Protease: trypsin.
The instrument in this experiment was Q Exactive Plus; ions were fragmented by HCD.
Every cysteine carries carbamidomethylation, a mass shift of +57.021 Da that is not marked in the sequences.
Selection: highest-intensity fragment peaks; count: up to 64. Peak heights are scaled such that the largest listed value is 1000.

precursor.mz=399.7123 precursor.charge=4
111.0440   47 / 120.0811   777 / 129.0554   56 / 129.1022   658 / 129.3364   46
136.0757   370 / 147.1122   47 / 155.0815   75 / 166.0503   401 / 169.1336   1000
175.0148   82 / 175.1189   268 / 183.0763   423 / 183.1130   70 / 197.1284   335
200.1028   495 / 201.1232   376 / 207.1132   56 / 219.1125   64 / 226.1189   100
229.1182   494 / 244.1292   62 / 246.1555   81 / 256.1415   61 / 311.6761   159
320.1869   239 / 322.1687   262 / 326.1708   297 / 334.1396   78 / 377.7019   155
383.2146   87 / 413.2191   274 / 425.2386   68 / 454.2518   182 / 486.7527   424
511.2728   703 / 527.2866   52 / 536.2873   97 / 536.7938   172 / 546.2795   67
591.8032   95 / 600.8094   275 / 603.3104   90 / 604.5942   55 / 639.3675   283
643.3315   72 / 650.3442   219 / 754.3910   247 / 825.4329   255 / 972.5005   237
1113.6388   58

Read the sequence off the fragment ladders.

Neutral precursor mass: 1594.820 Da, from m/z 399.7123 at charge 4+.

y series, C-terminal end first, starting from the mass of water plus a proton (19.018):
y1 175.1189: +156.1011 = R
y2 246.1555: +71.0366 = A
y3 383.2146: +137.0591 = H
y4 454.2518: +71.0372 = A
y5 511.2728: +57.0210 = G
y6 639.3675: +128.0947 = K
y7 754.3910: +115.0235 = D
y8 825.4329: +71.0419 = A
y9 972.5005: +147.0676 = F
The last y ion falls 623.33 short of MH+, which corresponds to an unread stretch

Reading, N- to C-terminus: (623.33 Da)FADKGAHAR (unresolved stretches are given as masses).

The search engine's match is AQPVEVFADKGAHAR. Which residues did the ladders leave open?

623.33: AQPVEV, 623.328 by calculation
Calculated mass 1594.822 Da; observed 1594.820 Da.

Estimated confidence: 99%
Assignments: 169.1336 is int. PV-CO; 120.0811 is immonium F; 511.2728 is y5; 200.1028 is b2; 229.1182 is int. VE; 486.7527 is y9^2+; 183.0763 is b2-NH3; 201.1232 is int. VE-CO; 197.1284 is int. PV; 326.1708 is int. PVE; 639.3675 is y6; 600.8094 is y11^2+; 413.2191 is y8^2+; 175.1189 is y1; 825.4329 is y8; 754.3910 is y7; 320.1869 is y6^2+; 972.5005 is y9; 650.3442 is y12^2+; 454.2518 is y4; 311.6761 is y6-NH3^2+; 377.7019 is y7^2+; 226.1189 is int. QP; 536.2873 is y10^2+; 591.8032 is y11-H2O^2+; 383.2146 is y3; 246.1555 is y2; 334.1396 is int. FAD; 425.2386 is int. PVEV; 219.1125 is int. FA; 244.1292 is int. DK; 256.1415 is y5^2+; 527.2866 is y10-H2O^2+